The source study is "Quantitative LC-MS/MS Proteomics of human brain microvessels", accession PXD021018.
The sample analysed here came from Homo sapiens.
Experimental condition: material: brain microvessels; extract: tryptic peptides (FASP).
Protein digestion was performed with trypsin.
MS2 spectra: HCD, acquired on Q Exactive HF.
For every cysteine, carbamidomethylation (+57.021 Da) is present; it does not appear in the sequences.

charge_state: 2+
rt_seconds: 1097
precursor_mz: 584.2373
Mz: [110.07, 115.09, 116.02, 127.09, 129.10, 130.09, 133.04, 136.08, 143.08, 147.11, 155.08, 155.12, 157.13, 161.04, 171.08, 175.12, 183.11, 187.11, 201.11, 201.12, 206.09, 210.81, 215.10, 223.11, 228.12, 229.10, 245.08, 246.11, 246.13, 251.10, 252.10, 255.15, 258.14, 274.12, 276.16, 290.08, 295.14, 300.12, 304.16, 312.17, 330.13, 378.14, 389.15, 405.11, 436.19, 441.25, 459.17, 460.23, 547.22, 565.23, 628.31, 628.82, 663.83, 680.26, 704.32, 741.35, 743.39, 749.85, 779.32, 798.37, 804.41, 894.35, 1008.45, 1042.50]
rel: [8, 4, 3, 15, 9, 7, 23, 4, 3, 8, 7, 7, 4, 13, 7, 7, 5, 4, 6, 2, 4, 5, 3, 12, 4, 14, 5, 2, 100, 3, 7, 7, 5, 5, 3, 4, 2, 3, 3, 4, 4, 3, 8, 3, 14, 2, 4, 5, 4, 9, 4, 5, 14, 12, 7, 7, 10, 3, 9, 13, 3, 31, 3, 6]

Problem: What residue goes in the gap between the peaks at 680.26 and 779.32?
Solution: Delta = 99.06; match: valine (V) (residue mass 99.07).

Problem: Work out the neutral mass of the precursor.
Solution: The expression (m/z − 1.00728) × 2 evaluates to 1166.460 Da.

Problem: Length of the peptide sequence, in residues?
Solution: Its length is 9 residues.

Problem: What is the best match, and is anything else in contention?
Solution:
#1 CIDVDECEK (0.99)

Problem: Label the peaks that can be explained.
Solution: 129.10 (y1-H2O), 130.09 (y1-NH3), 133.04 (a1), 147.11 (y1), 187.11 (internal-DV-CO), 215.10 (internal-DV), 245.08 (internal-DE), 246.13 (a2), 258.14 (y2-H2O), 274.12 (b2), 276.16 (y2), 290.08 (internal-EC), 330.13 (internal-DVD), 389.15 (b3), 405.11 (internal-DEC), 436.19 (y3), 459.17 (internal-DVDE), 547.22 (y4-H2O), 565.23 (y4), 680.26 (y5), 779.32 (y6), 894.35 (y7)

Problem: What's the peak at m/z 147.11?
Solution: That peak, m/z 147.11, is y1: the last residue (K), charge 1+.